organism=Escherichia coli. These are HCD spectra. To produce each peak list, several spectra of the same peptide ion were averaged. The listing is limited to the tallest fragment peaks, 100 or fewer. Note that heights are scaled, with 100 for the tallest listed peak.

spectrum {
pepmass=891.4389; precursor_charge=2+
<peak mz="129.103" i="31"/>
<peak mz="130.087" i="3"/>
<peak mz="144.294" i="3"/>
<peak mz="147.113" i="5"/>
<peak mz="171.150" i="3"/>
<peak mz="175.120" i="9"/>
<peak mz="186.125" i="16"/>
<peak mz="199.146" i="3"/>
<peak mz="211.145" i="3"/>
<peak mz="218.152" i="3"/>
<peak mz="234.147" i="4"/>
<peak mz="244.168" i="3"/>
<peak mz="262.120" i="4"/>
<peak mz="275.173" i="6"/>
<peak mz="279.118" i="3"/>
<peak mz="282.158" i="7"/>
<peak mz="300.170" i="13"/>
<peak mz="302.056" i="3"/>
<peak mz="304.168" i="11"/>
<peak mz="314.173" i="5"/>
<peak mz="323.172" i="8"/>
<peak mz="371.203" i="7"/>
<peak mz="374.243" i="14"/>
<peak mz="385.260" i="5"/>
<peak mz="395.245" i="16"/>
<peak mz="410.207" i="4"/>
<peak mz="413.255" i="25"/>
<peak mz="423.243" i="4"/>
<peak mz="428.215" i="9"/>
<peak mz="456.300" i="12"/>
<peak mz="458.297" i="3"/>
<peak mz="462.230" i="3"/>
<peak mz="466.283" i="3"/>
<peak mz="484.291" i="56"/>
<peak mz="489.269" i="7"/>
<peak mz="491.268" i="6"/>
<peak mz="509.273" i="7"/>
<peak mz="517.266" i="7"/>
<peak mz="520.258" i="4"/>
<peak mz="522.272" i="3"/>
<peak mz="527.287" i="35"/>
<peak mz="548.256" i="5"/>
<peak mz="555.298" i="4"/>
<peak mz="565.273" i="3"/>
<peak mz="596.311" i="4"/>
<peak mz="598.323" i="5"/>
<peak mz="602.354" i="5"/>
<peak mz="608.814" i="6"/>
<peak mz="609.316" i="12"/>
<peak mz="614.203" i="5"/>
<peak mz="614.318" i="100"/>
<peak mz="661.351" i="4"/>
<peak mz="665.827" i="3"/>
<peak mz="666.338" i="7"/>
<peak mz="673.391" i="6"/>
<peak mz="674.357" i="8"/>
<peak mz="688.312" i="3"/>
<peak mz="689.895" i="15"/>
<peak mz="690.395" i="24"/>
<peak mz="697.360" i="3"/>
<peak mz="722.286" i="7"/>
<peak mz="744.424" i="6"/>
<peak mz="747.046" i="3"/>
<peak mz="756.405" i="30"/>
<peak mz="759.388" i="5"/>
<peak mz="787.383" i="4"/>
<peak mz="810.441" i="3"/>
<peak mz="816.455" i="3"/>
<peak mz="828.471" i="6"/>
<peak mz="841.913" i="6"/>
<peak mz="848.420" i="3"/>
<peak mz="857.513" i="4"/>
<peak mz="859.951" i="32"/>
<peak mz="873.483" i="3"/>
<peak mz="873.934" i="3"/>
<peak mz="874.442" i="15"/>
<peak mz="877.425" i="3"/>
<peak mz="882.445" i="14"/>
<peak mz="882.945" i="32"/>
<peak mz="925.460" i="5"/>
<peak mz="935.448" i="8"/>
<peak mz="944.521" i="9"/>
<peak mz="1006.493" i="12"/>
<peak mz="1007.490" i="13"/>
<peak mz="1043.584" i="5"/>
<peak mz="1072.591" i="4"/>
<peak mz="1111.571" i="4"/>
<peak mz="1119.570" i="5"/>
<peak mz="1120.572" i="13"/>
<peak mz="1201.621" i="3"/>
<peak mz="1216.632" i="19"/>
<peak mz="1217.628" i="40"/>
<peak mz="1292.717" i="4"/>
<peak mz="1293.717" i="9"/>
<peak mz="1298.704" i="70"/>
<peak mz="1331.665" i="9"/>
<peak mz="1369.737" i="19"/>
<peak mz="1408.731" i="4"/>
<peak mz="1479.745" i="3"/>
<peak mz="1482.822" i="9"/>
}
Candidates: {"VGFFN[Deamidated]PIASEKEEGTR": 0.99}
Mods: deamidation on N5; Molecular formula: C79H120N20O27; Protein's organism: Escherichia coli; Order taken from the database: G2-F3, E10-K11, E13-T15
Annotated peaks: a2 (129.103); y1 (175.120); b3 (304.168); y4 (462.230); b5-18 (548.256); b11(2+) (596.311); y11(2+) (608.814); y12(2+) (666.338); b7-17 (759.388); y15(2+) (841.913); y7 (848.420); precursor-18(2+) (882.445); precursor-17(2+) (882.945); y8 (935.448); y9 (1006.493); y9 M+1 (1007.490); y10 (1119.570); y11 (1216.632); y12 (1331.665)